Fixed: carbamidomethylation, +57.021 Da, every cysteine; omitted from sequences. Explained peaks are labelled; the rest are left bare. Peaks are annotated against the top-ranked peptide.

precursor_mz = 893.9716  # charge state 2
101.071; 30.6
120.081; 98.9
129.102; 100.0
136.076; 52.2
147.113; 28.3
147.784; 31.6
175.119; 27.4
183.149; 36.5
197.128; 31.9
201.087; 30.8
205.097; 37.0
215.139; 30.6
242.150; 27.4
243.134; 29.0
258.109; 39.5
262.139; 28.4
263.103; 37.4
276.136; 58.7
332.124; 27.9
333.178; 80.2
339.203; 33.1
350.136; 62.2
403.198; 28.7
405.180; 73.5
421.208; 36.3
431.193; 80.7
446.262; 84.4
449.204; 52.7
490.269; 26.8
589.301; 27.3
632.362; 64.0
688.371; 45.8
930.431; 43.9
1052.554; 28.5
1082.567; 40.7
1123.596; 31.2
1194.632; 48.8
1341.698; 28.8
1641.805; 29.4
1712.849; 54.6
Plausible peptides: not identified
Precursor neutral mass: 1785.929 Da

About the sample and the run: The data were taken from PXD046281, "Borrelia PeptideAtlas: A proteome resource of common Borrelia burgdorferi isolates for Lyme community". The biological source of the sample is Borreliella burgdorferi. Recorded for this sample: run type: fraction series; strain: B31-5A4; extract: total proteome, high pH reversed-phase fractionation; fraction: fraction 14.